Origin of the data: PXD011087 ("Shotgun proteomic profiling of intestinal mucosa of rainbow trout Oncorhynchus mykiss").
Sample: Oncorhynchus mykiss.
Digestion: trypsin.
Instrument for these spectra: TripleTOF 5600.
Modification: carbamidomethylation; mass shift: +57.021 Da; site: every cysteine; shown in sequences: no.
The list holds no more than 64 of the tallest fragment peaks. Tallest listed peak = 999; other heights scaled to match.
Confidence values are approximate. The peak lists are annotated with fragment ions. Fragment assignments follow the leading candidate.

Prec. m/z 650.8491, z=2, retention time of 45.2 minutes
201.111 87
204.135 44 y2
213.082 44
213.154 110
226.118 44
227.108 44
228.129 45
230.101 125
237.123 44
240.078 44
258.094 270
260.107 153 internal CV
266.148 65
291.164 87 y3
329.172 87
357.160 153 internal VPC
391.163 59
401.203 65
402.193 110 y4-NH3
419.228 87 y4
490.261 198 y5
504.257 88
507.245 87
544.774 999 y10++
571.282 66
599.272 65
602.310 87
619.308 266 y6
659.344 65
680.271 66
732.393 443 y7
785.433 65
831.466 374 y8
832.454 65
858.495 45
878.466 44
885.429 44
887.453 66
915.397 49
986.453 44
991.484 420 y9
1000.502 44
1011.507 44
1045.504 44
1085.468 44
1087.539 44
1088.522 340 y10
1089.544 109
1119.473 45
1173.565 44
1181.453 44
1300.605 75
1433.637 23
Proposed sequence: LVPCVLEAQSGK (confidence 99%)
Measured neutral mass: 1299.684 Da | Order not fixed by the main ion series: L1-V2, G11-K12